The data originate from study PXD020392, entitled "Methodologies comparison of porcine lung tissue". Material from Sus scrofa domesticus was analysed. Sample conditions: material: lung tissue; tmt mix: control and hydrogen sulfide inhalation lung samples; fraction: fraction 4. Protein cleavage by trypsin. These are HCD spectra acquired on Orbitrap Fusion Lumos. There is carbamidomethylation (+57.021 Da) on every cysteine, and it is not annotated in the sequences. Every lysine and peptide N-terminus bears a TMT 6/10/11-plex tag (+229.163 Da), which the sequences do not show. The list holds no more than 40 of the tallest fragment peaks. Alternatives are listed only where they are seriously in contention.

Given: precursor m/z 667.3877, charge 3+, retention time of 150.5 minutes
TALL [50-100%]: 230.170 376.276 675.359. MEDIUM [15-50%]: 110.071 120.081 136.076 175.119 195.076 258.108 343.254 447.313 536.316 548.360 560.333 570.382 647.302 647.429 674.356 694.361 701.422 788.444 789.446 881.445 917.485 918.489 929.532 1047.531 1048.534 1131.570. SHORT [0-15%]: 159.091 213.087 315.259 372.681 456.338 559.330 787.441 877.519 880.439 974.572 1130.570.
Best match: ILNMLDPPTEVTAK 0.99
Mods: only the fixed ones
Formula: C84[13C]8H156N18[15N]2O26S
Theoretical neutral mass: 1999.1429 Da
Precursor error: -0.8 ppm
Stretches of unproven order: L5-D6, T9-E10
Assigned peaks:
* 230.170 = whole tag
* 315.259 = a(1)
* 343.254 = b(1)
* 376.276 = y(1)
* 447.313 = y(2)
* 456.338 = b(2)
* 536.316 = y(8)^2+
* 548.360 = y(3)
* 570.382 = b(3)
* 647.429 = y(4)
* 701.422 = b(4)
* 877.519 = y(6)
* 929.532 = b(6)
* 974.572 = y(7)